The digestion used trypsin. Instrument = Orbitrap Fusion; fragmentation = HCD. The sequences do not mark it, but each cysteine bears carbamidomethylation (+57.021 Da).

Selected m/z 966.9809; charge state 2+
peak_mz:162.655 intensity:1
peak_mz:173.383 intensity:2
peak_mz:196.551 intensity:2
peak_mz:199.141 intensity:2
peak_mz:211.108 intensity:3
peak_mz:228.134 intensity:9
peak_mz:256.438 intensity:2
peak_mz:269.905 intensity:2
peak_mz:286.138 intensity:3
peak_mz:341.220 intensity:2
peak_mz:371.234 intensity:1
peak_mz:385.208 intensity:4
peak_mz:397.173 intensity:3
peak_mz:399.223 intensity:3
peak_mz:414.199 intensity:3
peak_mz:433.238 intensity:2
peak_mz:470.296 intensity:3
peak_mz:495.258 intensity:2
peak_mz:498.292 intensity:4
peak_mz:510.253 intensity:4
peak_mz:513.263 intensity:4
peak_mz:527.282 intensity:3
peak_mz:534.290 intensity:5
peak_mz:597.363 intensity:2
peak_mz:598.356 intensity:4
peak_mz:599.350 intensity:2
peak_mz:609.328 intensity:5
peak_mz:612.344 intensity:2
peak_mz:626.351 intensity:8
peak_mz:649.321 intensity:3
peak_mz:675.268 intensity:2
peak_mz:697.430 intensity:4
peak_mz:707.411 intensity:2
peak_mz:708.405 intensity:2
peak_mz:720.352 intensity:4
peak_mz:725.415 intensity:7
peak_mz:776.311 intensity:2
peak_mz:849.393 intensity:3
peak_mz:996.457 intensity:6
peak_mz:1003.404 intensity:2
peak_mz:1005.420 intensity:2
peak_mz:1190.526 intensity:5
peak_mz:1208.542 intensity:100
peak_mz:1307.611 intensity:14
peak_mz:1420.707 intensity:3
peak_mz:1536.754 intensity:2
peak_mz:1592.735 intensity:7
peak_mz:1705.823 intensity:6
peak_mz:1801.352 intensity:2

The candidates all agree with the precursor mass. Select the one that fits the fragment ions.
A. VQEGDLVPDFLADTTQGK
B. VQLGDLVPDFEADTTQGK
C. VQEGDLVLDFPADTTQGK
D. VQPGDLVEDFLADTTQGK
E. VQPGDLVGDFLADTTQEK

Option: B; peptide: VQLGDLVPDFEADTTQGK. Totals of matched b and y ions: 7 for A, 16 for B, 7 for C, 6 for D and 2 for E.

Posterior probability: 0.99
Peak annotations: b(2)-17 at 211.108, b(2) at 228.134, internal LGD at 286.138, b(3) at 341.220, internal GDLV at 385.208, internal LGDL at 399.223, internal QLGD at 414.199, y(4) at 433.238, b(5)-18 at 495.258, b(5) at 513.263, y(5) at 534.290, a(6) at 598.356, b(6)-17 at 609.328, b(6) at 626.351, y(6) at 649.321, b(7)-18 at 707.411, b(7)-17 at 708.405, y(7) at 720.352, b(7) at 725.415, y(8) at 849.393, y(9) at 996.457, y(11)-18 at 1190.526, y(11) at 1208.542, y(12) at 1307.611, y(13) at 1420.707, y(15) at 1592.735, y(16) at 1705.823